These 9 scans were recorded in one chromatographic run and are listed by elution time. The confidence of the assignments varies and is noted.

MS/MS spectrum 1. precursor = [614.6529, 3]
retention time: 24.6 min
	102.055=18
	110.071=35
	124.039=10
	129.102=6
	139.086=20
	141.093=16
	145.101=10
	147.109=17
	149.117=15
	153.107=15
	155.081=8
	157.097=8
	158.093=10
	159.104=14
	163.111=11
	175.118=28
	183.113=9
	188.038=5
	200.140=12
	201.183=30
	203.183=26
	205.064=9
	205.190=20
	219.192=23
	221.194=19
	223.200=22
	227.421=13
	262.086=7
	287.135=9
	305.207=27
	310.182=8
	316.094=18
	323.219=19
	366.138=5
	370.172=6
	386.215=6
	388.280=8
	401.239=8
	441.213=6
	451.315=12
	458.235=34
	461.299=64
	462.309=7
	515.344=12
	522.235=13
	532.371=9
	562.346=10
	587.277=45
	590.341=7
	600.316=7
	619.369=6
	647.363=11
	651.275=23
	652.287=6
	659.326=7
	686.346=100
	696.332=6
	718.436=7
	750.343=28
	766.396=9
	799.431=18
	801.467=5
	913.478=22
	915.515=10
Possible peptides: unassigned

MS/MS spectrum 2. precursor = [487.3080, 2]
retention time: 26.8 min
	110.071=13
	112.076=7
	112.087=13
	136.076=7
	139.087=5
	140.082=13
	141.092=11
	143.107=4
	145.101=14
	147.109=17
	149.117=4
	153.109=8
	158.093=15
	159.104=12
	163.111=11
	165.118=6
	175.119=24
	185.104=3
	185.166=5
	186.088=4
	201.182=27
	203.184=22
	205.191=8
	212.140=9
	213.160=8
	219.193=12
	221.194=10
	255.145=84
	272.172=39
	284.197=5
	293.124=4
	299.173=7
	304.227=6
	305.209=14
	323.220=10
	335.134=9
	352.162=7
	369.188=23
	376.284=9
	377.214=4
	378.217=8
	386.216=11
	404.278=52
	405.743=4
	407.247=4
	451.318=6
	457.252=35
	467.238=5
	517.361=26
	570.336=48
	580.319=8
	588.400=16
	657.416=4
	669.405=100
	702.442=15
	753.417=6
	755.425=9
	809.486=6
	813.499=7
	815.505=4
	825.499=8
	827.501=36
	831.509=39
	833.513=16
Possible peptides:
* (+304.21)-VLAGPGR (35%)
Assigned peaks:
	110.071=13 [none]
	112.076=7 [none]
	112.087=13 [Imm-R-NH3]
	136.076=7 [none]
	139.087=5 [none]
	140.082=13 [none]
	141.092=11 [none]
	143.107=4 [none]
	145.101=14 [none]
	147.109=17 [none]
	149.117=4 [none]
	153.109=8 [none]
	158.093=15 [y1-NH3]
	159.104=12 [none]
	163.111=11 [none]
	165.118=6 [none]
	175.119=24 [y1]
	185.104=3 [none]
	185.166=5 [none]
	186.088=4 [none]
	201.182=27 [none]
	203.184=22 [none]
	205.191=8 [none]
	212.140=9 [none]
	213.160=8 [none]
	219.193=12 [none]
	221.194=10 [none]
	255.145=84 [none]
	272.172=39 [none]
	284.197=5 [none]
	293.124=4 [none]
	299.173=7 [none]
	304.227=6 [none]
	305.209=14 [none]
	323.220=10 [none]
	335.134=9 [none]
	352.162=7 [none]
	369.188=23 [y4-NH3]
	376.284=9 [a1]
	377.214=4 [none]
	378.217=8 [none]
	386.216=11 [y4]
	404.278=52 [b1]
	405.743=4 [none]
	407.247=4 [none]
	451.318=6 [none]
	457.252=35 [y5]
	467.238=5 [none]
	517.361=26 [b2]
	570.336=48 [y6]
	580.319=8 [none]
	588.400=16 [b3]
	657.416=4 [none]
	669.405=100 [none]
	702.442=15 [none]
	753.417=6 [none]
	755.425=9 [none]
	809.486=6 [none]
	813.499=7 [none]
	815.505=4 [none]
	825.499=8 [none]
	827.501=36 [none]
	831.509=39 [none]
	833.513=16 [none]

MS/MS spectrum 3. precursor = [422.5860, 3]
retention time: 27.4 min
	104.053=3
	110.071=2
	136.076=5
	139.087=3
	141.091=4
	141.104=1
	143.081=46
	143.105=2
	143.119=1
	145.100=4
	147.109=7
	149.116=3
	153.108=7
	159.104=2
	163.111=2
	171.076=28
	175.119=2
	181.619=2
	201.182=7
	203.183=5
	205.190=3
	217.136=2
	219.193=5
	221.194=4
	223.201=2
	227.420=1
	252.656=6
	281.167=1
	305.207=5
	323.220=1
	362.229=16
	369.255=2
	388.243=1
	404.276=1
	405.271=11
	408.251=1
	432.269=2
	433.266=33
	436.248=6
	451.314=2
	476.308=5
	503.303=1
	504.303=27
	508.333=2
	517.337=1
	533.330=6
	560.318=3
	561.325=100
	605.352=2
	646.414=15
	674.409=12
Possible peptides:
* (+304.21)-GAAARFRGR (40%)
Assigned peaks:
	104.053=3 [none]
	110.071=2 [none]
	136.076=5 [none]
	139.087=3 [none]
	141.091=4 [none]
	141.104=1 [none]
	143.081=46 [none]
	143.105=2 [none]
	143.119=1 [none]
	145.100=4 [none]
	147.109=7 [none]
	149.116=3 [none]
	153.108=7 [none]
	159.104=2 [none]
	163.111=2 [none]
	171.076=28 [none]
	175.119=2 [y1]
	181.619=2 [none]
	201.182=7 [none]
	203.183=5 [none]
	205.190=3 [none]
	217.136=2 [none]
	219.193=5 [none]
	221.194=4 [none]
	223.201=2 [none]
	227.420=1 [none]
	252.656=6 [none]
	281.167=1 [none]
	305.207=5 [cleaved tag]
	323.220=1 [none]
	362.229=16 [b1]
	369.255=2 [none]
	388.243=1 [y3]
	404.276=1 [none]
	405.271=11 [a2]
	408.251=1 [none]
	432.269=2 [none]
	433.266=33 [b2]
	436.248=6 [none]
	451.314=2 [none]
	476.308=5 [a3]
	503.303=1 [none]
	504.303=27 [b3]
	508.333=2 [none]
	517.337=1 [none]
	533.330=6 [none]
	560.318=3 [none]
	561.325=100 [none]
	605.352=2 [none]
	646.414=15 [none]
	674.409=12 [none]

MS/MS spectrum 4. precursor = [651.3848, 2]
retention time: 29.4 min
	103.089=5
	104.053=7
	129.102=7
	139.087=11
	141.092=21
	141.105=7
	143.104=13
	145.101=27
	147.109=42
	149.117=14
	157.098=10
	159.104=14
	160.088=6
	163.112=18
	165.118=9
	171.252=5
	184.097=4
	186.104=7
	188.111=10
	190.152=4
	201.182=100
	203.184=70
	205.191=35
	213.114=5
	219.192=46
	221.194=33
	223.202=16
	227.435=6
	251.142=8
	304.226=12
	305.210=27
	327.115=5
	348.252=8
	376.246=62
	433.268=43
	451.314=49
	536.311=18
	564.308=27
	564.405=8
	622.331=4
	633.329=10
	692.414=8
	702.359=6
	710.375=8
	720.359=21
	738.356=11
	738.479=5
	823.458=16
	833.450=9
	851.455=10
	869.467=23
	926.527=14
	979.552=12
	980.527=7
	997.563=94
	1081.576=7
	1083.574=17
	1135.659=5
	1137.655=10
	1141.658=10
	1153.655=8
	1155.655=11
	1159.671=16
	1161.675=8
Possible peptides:
* (+304.21)-AGMSSLK(+304.21) (65%)
Assigned peaks:
	103.089=5 [none]
	104.053=7 [Imm-M]
	129.102=7 [none]
	139.087=11 [none]
	141.092=21 [none]
	141.105=7 [none]
	143.104=13 [none]
	145.101=27 [none]
	147.109=42 [none]
	149.117=14 [none]
	157.098=10 [none]
	159.104=14 [none]
	160.088=6 [none]
	163.112=18 [none]
	165.118=9 [none]
	171.252=5 [none]
	184.097=4 [none]
	186.104=7 [none]
	188.111=10 [none]
	190.152=4 [none]
	201.182=100 [none]
	203.184=70 [none]
	205.191=35 [none]
	213.114=5 [none]
	219.192=46 [none]
	221.194=33 [none]
	223.202=16 [none]
	227.435=6 [none]
	251.142=8 [none]
	304.226=12 [none]
	305.210=27 [cleaved tag]
	327.115=5 [none]
	348.252=8 [a1]
	376.246=62 [b1]
	433.268=43 [b2]
	451.314=49 [y1]
	536.311=18 [a3]
	564.308=27 [b3]
	564.405=8 [y2]
	622.331=4 [none]
	633.329=10 [b4-H2O]
	692.414=8 [none]
	702.359=6 [none]
	710.375=8 [none]
	720.359=21 [b5-H2O]
	738.356=11 [none]
	738.479=5 [none]
	823.458=16 [a6]
	833.450=9 [b6-H2O]
	851.455=10 [b6]
	869.467=23 [none]
	926.527=14 [y6]
	979.552=12 [none]
	980.527=7 [none]
	997.563=94 [none]
	1081.576=7 [none]
	1083.574=17 [none]
	1135.659=5 [none]
	1137.655=10 [none]
	1141.658=10 [none]
	1153.655=8 [none]
	1155.655=11 [none]
	1159.671=16 [none]
	1161.675=8 [none]

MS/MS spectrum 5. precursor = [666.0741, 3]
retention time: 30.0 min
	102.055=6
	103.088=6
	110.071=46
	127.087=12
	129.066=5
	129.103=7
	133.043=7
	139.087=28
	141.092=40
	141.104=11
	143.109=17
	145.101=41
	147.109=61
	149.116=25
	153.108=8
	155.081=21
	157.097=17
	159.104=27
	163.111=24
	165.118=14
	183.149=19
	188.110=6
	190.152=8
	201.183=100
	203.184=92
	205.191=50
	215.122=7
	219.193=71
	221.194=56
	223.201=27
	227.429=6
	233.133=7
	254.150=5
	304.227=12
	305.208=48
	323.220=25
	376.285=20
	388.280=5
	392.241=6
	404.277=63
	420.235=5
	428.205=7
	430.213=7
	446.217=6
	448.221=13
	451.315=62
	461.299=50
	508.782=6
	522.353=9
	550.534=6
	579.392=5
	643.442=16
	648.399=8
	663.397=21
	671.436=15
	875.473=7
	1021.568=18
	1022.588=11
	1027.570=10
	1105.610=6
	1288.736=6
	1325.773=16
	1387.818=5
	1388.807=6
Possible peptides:
* (+304.21)-VGPIPSEEK(+304.21)K(+304.21) (45%)
Assigned peaks:
	102.055=6 [Imm-E]
	103.088=6 [none]
	110.071=46 [none]
	127.087=12 [none]
	129.066=5 [none]
	129.103=7 [none]
	133.043=7 [none]
	139.087=28 [none]
	141.092=40 [none]
	141.104=11 [none]
	143.109=17 [none]
	145.101=41 [none]
	147.109=61 [none]
	149.116=25 [none]
	153.108=8 [none]
	155.081=21 [none]
	157.097=17 [none]
	159.104=27 [none]
	163.111=24 [none]
	165.118=14 [none]
	183.149=19 [none]
	188.110=6 [none]
	190.152=8 [none]
	201.183=100 [none]
	203.184=92 [none]
	205.191=50 [none]
	215.122=7 [none]
	219.193=71 [none]
	221.194=56 [none]
	223.201=27 [none]
	227.429=6 [none]
	233.133=7 [none]
	254.150=5 [none]
	304.227=12 [none]
	305.208=48 [cleaved tag]
	323.220=25 [none]
	376.285=20 [a1]
	388.280=5 [none]
	392.241=6 [none]
	404.277=63 [b1]
	420.235=5 [none]
	428.205=7 [none]
	430.213=7 [none]
	446.217=6 [none]
	448.221=13 [none]
	451.315=62 [y1]
	461.299=50 [b2]
	508.782=6 [none]
	522.353=9 [none]
	550.534=6 [none]
	579.392=5 [none]
	643.442=16 [a4]
	648.399=8 [none]
	663.397=21 [y6²⁺]
	671.436=15 [b4]
	875.473=7 [none]
	1021.568=18 [none]
	1022.588=11 [none]
	1027.570=10 [none]
	1105.610=6 [none]
	1288.736=6 [none]
	1325.773=16 [y6]
	1387.818=5 [none]
	1388.807=6 [none]

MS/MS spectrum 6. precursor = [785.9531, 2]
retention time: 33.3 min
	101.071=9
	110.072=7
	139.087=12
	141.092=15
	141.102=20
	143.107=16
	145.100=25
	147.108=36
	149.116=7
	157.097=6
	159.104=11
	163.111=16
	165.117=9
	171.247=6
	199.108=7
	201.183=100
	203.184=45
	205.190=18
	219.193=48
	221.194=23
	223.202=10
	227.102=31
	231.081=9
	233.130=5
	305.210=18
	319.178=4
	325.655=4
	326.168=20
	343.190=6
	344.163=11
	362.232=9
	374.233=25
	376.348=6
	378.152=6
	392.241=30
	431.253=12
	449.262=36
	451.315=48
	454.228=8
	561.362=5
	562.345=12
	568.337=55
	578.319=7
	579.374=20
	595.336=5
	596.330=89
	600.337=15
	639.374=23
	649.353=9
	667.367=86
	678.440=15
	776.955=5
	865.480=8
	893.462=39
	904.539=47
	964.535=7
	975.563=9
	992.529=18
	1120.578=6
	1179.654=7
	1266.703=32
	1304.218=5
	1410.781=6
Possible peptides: none found

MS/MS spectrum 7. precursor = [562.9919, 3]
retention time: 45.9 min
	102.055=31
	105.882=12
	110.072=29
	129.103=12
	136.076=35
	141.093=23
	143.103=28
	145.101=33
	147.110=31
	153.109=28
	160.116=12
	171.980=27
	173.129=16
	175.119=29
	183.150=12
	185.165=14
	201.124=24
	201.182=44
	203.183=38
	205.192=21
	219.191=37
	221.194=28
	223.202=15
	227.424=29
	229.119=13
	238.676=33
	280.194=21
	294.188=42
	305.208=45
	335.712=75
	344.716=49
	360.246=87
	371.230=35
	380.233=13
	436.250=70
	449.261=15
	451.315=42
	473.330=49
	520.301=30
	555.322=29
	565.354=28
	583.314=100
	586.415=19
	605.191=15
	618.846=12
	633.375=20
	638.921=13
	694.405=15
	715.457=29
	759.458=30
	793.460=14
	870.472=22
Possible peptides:
* (+304.21)-MFPLTVENK(+304.21) (80%)
Assigned peaks:
	102.055=31 [Imm-E]
	105.882=12 [none]
	110.072=29 [none]
	129.103=12 [none]
	136.076=35 [none]
	141.093=23 [none]
	143.103=28 [none]
	145.101=33 [none]
	147.110=31 [none]
	153.109=28 [none]
	160.116=12 [none]
	171.980=27 [none]
	173.129=16 [none]
	175.119=29 [none]
	183.150=12 [none]
	185.165=14 [none]
	201.124=24 [none]
	201.182=44 [none]
	203.183=38 [none]
	205.192=21 [none]
	219.191=37 [none]
	221.194=28 [none]
	223.202=15 [none]
	227.424=29 [none]
	229.119=13 [none]
	238.676=33 [none]
	280.194=21 [none]
	294.188=42 [none]
	305.208=45 [cleaved tag]
	335.712=75 [none]
	344.716=49 [none]
	360.246=87 [none]
	371.230=35 [none]
	380.233=13 [none]
	436.250=70 [b1]
	449.261=15 [none]
	451.315=42 [y1]
	473.330=49 [none]
	520.301=30 [none]
	555.322=29 [a2]
	565.354=28 [y2]
	583.314=100 [b2]
	586.415=19 [none]
	605.191=15 [none]
	618.846=12 [none]
	633.375=20 [none]
	638.921=13 [none]
	694.405=15 [y3]
	715.457=29 [none]
	759.458=30 [none]
	793.460=14 [b4]
	870.472=22 [none]

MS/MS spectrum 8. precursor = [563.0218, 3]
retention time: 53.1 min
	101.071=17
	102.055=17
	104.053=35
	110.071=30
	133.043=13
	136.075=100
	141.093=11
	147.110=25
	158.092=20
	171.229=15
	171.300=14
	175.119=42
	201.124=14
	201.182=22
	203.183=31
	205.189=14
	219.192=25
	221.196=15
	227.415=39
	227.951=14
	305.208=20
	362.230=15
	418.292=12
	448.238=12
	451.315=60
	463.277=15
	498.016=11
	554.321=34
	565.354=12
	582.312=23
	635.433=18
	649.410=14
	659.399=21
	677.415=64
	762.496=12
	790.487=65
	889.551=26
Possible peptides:
* (+304.21)-GTTLLVYALK(+304.21) (90%)
Monoisotopic mass: 1686.0541 Da
Bonds covered: 7 of 9
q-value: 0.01
Organism: Capra hircus
Assigned peaks:
	101.071=17 [none]
	102.055=17 [none]
	104.053=35 [none]
	110.071=30 [none]
	133.043=13 [none]
	136.075=100 [Imm-Y]
	141.093=11 [none]
	147.110=25 [none]
	158.092=20 [none]
	171.229=15 [none]
	171.300=14 [none]
	175.119=42 [none]
	201.124=14 [none]
	201.182=22 [none]
	203.183=31 [none]
	205.189=14 [none]
	219.192=25 [none]
	221.196=15 [none]
	227.415=39 [none]
	227.951=14 [none]
	305.208=20 [cleaved tag]
	362.230=15 [b1]
	418.292=12 [none]
	448.238=12 [none]
	451.315=60 [y1]
	463.277=15 [b2]
	498.016=11 [none]
	554.321=34 [none]
	565.354=12 [none]
	582.312=23 [none]
	635.433=18 [y3]
	649.410=14 [a4]
	659.399=21 [b4-H2O]
	677.415=64 [b4]
	762.496=12 [a5]
	790.487=65 [b5]
	889.551=26 [b6]

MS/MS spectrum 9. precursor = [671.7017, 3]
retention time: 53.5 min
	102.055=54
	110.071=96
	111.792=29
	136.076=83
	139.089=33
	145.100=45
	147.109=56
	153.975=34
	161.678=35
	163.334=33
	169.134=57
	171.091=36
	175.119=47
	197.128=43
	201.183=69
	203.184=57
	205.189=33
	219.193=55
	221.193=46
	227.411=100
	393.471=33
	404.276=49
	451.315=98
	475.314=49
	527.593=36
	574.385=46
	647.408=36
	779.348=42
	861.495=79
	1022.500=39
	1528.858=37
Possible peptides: not identified

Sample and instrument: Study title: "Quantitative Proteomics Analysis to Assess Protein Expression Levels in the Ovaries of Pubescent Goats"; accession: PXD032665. Source species: Capra hircus. Sample conditions: strain: Anhui white goat; material: ovary; itraq mix: prepubertal and pubertal ovaries. Cleavage enzyme: trypsin. The measurements were made on Q Exactive HF.